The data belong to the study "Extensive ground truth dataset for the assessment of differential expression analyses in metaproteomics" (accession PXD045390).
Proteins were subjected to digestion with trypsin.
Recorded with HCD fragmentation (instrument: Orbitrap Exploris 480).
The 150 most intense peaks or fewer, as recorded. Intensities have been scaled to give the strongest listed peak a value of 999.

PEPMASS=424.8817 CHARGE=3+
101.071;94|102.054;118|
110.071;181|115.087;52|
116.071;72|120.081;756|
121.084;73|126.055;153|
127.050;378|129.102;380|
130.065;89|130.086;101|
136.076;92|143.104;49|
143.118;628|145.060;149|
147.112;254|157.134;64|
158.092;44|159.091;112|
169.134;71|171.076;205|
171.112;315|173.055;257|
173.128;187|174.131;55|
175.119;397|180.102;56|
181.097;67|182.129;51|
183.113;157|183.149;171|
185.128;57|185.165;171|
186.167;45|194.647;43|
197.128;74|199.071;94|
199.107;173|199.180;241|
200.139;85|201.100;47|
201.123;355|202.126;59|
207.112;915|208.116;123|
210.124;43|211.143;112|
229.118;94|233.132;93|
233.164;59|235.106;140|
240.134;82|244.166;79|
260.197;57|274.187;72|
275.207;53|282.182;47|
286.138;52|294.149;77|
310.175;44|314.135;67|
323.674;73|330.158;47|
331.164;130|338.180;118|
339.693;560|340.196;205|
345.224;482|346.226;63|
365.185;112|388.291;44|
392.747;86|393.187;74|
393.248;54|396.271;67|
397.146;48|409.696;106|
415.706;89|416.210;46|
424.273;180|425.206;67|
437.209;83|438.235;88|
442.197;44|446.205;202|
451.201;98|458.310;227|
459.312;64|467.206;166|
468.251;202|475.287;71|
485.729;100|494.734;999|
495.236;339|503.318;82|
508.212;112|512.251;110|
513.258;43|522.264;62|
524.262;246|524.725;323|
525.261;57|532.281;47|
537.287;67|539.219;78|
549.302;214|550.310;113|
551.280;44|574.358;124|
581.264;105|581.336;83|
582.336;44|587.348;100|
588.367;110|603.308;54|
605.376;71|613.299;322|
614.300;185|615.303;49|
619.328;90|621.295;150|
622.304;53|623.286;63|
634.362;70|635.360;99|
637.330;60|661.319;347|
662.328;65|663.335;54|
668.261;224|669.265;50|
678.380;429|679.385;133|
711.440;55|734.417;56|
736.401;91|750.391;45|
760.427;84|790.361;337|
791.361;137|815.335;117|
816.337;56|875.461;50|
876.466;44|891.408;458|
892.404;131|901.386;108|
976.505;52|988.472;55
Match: DSGHAAEFIAVR
Assignment confidence: fairly confident, 90%
Modifications: none | Molecular formula: C55H85N17O18 | Bond coverage: 7 of 11 | Order not fixed by the main ion series: D1-H4
Peaks accounted for:
120.081  immonium F
345.224  y3
175.119  y1
458.310  y4
668.261  b7
110.071  immonium H
102.054  immonium E
815.335  b8
539.219  b6
121.084  immonium F M+1
274.187  y2
605.376  y5
459.312  y4 M+1
346.226  y3 M+1
816.337  b8 M+1
734.417  y6
669.265  b7 M+1
397.146  b4
158.092  y1-NH3
Likely also present: GDLPTEHWYR (3+, m/z 425.20): b2 173.055, b3 286.138, y2 338.180, y3 524.262, y4 661.319, y5 790.361, y6 891.408